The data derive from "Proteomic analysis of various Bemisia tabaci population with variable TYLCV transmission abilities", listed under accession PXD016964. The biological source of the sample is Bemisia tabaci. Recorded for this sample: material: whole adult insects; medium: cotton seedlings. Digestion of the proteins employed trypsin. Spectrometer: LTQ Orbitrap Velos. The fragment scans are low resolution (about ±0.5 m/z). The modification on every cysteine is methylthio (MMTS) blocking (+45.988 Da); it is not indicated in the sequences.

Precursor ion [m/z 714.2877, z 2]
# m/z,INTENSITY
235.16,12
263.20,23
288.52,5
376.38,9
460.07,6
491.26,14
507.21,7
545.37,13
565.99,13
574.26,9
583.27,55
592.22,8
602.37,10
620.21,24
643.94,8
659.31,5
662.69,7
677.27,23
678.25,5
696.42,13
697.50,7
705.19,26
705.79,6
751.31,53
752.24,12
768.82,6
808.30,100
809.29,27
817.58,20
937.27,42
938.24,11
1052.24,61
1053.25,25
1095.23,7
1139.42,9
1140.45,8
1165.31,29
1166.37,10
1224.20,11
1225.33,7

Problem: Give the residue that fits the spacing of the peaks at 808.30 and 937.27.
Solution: The spacing of 128.97 matches glutamate (E), whose residue mass is 129.04.

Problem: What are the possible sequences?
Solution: CLLDEGPCTAEGK
Assignment confidence: high, 99%
Other candidates: none

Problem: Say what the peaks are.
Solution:
y7	751.31
y8	808.30
y9	937.27
y10	1052.24
y11	1165.31
y11^2+	583.27
b2	263.20
b4	491.26
b5	620.21
b6	677.27
b10	1095.23
b11	1224.20
y9-H2O^2+	460.07
y11-H2O^2+	574.26
b5-H2O	602.37
b6-H2O	659.31
a2	235.16
a5	592.22
y7^2+ or b3	376.38
p-H2O^2+	705.19
b6 iso1	678.25
y7 iso1	752.24
y8 iso1	809.29
y9 iso1	938.24
y10 iso1	1053.25
y11 iso1	1166.37
b11 iso1	1225.33

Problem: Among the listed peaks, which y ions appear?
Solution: y7, y8, y9, y10 and y11.